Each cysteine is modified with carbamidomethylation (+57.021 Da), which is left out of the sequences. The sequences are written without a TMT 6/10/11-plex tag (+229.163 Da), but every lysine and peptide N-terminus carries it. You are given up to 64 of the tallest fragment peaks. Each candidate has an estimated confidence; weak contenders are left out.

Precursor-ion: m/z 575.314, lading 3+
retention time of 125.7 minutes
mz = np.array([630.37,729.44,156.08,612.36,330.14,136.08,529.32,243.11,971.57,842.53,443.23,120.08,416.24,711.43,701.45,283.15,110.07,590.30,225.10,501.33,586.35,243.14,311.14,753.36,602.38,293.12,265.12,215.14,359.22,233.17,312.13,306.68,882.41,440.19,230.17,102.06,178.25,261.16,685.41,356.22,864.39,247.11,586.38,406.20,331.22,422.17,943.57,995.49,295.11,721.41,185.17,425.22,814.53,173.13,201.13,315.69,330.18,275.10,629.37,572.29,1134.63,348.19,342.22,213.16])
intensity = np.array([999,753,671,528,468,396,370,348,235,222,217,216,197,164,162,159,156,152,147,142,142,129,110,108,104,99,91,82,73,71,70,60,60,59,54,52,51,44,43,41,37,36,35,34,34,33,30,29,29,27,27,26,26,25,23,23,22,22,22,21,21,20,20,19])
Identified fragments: 630.37 b4+ | 729.44 b5+ | 156.08 y1+ | 612.36 b4-H2O+ | 330.14 y3+ | 136.08 imm. Y | 529.32 b3+ | 243.11 y2+ | 971.57 b7+ | 842.53 b6+ | 443.23 y4+ | 120.08 imm. F | 416.24 b2+ | 711.43 b5-H2O+ | 701.45 a5+ | 283.15 internal YF-CO | 110.07 imm. H | 590.30 y5+ | 225.10 y2-H2O+ | 501.33 a3+ | 243.14 internal LE | 311.14 internal YF | 753.36 y6+ | 602.38 a4+ | 293.12 internal EY | 265.12 internal EY-CO | 215.14 internal LT | 359.22 b1+ | 233.17 internal FI-CO | 312.13 y3-H2O+ | 882.41 y7+ | 440.19 internal EYF | 230.17 intact tag | 102.06 imm. E | 261.16 internal FI | 864.39 y7-H2O+ | 406.20 internal LEY | 331.22 a1+ | 422.17 internal EYF-H2O | 943.57 a7+ | 995.49 y8+ | 185.17 internal VL-CO | 425.22 y4-H2O+ | 814.53 a6+ | 173.13 internal TV-CO | 201.13 internal TV | 330.18 internal FIS-H2O | 275.10 internal EY-H2O | 572.29 y5-H2O+ | 1134.63 b8+ | 348.19 internal FIS | 213.16 internal VL
Call: EGLTVLEYFISSH (confident, 99%)
PTMs: only the fixed ones | Intensity explained: 94% | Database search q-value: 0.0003 | Protein match: DNA-directed RNA polymerase subunit beta' (rpoC, Q250N9) | Location: 731-743 | Organism: Desulfitobacterium hafniense | Specificity: one end was not made by the enzyme | Residues the ladder does not order: none

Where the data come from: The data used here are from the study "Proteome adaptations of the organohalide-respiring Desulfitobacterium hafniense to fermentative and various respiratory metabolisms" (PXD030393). The biological material was derived from Desulfitobacterium hafniense DCB-2. Enzyme: trypsin. Acquisition details: instrument Orbitrap Fusion Lumos, fragmentation HCD.